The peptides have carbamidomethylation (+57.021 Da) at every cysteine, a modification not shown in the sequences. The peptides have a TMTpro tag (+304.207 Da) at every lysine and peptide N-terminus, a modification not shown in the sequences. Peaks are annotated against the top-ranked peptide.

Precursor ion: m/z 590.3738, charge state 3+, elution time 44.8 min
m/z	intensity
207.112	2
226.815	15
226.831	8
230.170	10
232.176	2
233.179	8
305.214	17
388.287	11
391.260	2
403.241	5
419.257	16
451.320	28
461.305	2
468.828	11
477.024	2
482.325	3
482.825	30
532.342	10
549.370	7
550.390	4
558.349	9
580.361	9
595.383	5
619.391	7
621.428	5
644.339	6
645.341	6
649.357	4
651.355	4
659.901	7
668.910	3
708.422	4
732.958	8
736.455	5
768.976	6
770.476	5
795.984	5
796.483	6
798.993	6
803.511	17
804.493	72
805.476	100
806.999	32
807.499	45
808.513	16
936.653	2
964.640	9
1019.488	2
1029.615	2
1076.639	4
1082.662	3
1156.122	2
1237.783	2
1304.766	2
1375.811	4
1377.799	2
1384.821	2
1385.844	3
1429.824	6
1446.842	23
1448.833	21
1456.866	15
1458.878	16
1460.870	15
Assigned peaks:
- 451.320: y1 +K
- 580.361: y2 +E
- 708.422: y3 +Q
- 805.476: y4 +P
- 403.241: y4 2+
- 1237.783: y5 +K
- 619.391: y5 2+
- 419.257: b1 +N
- 532.342: b2 +L
- 964.640: b3 +K
- 482.825: b3 2+
- 595.383: b5 2+ +PQ
- 659.901: b6 2+ +E
- 391.260: a1
- 936.653: a3
- 305.214: whole tag
Peptide candidates:
#1 NLKPQEK (prob. 99%)
Mods: only the fixed ones
Formula: C61[13C]21H140N14[15N]6O21
Precursor error: -1.9 ppm
Share of listed intensity explained: 35%
Backbone bonds with an ion: 6 of 6
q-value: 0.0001
Species: Bdellovibrio bacteriovorus
Neutral mass: 1768.100 Da

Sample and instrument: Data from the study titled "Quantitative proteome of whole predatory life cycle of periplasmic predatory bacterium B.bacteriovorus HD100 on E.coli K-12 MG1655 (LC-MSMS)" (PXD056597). Sample from Bdellovibrio bacteriovorus HD100. Enzymatic digestion was performed using trypsin. Data acquired on Orbitrap Fusion Lumos.